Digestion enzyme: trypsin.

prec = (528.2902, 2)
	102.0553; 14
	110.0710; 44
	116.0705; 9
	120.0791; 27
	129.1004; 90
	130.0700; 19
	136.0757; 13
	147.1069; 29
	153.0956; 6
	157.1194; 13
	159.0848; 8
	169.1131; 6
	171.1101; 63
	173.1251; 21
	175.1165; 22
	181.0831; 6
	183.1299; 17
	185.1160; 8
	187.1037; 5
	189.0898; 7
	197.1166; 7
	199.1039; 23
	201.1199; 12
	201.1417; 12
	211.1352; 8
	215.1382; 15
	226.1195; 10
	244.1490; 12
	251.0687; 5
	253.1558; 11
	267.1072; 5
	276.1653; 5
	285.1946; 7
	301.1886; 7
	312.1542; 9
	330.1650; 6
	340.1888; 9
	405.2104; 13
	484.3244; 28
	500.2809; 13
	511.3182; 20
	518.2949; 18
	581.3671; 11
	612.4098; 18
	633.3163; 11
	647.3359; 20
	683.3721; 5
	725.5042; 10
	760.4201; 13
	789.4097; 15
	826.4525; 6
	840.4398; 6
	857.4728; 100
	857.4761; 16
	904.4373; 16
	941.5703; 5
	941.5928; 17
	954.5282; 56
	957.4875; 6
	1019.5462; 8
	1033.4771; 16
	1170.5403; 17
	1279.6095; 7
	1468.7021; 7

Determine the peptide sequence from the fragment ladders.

The precursor at m/z 528.2902, charge 2+, has a neutral mass of 1054.566 Da.

y series, reading in from the C-terminus, initial value water plus a proton (19.018):
y(n) 405.2104: +386.1926 = a gap (residues unknown)
y(n) 518.2949: +113.0845 = L/I
y(n) 647.3359: +129.0410 = E
y(n) 760.4201: +113.0842 = L/I
y(n) 857.4728: +97.0527 = P
y(n) 954.5282: +97.0554 = P
From the end of the y ladder to the whole peptide (MH+): 101.04 = T

Reading, N- to C-terminus: TPPLEL{386.1926} (unresolved stretches are given as masses). Leu and Ile weigh the same, so both are written L.

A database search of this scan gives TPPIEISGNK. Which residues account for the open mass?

386.1926 Da is SGNK, whose residues add up to 386.191.
The whole peptide comes to 1054.566 Da, against 1054.566 measured.

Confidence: very high, 99%
Ion assignments: {"y8+": 857.4728, "a2+": 171.1101, "y9+": 954.5282, "b2+": 199.1039, "y6+": 647.3359, "y5+": 518.2949, "E immonium": 102.0553, "y4+": 405.2104, "y7+": 760.4201, "y5-H2O+": 500.2809, "int EIS-H2O": 312.1542, "int PIE": 340.1888, "int EIS": 330.1650, "y8-NH3+": 840.4398}